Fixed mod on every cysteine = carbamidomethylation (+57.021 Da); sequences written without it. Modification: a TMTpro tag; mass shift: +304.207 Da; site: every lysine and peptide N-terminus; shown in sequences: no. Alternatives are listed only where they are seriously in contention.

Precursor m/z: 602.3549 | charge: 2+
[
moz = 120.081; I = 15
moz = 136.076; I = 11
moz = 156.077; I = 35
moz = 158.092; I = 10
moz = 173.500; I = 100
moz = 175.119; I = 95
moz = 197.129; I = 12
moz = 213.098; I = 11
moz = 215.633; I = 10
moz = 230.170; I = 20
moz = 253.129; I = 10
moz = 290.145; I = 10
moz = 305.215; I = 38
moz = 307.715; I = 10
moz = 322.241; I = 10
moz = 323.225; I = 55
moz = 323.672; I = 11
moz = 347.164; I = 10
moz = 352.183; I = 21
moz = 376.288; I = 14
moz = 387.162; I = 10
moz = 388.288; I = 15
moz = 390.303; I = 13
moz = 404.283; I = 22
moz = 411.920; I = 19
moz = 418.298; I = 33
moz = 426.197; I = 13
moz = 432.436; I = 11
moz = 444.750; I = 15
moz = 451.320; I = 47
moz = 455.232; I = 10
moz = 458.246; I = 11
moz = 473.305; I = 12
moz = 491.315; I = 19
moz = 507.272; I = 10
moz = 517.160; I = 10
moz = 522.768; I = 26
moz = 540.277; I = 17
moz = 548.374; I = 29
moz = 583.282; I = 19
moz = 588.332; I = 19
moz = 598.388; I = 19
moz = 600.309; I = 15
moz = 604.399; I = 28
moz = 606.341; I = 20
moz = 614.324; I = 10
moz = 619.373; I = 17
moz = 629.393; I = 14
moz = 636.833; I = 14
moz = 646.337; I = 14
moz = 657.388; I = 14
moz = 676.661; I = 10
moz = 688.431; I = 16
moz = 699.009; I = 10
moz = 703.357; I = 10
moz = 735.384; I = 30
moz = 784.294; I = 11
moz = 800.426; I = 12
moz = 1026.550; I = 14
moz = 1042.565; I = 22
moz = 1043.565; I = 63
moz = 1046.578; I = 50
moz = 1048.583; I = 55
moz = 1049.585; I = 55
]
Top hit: VSLPVNDR (confidence 95%)
Theoretical neutral mass: 1202.6944 Da
Share of listed intensity explained: 22%
Cleavages seen: 5 of 7
Observed mass: 1202.695 Da
Order not shown by the fragments: P4-N6
Marked peaks: y1 +R at 175.119 | y2 +D at 290.145 | y5 +PVN at 600.309 | y7 +SL at 800.426 | b1 +V at 404.283 | b2 +S at 491.315 | b3 +L at 604.399 | y1-NH3 at 158.092 | y3-NH3 at 387.162 | y5-NH3 at 583.282 | b2-H2O at 473.305 | a1 at 376.288 | whole tag at 305.215

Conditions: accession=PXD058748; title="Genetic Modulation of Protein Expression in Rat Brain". Organism of origin: Rattus norvegicus. Sample details: material: whole brain. Digested with trypsin. MS2 spectra: HCD, acquired on Orbitrap Fusion.